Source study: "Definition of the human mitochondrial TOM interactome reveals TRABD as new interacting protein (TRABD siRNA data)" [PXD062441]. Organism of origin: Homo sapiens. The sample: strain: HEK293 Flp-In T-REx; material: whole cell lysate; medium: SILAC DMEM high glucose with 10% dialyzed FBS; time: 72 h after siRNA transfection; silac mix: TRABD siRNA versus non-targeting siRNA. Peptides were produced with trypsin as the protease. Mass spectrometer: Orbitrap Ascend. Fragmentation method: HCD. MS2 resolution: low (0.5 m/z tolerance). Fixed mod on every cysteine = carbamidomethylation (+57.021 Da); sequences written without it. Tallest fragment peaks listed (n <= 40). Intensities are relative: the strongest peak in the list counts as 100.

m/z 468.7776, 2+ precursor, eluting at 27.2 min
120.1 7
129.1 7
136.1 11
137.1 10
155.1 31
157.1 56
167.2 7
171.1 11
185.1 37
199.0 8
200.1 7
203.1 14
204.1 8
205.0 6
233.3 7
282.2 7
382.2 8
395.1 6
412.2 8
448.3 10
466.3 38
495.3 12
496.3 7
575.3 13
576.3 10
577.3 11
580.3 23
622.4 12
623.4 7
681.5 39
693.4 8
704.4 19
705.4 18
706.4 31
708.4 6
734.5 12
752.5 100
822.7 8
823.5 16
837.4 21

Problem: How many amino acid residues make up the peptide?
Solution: It contains 9 residues.

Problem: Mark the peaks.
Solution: 157.1 is a2; 185.1 is y1 or b2; 448.3 is y4-H2O; 466.3 is y4; 580.3 is y5; 681.5 is y6; 734.5 is b8-H2O or y7-H2O; 752.5 is y7

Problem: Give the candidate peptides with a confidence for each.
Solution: ALATNPALR(+10) 99%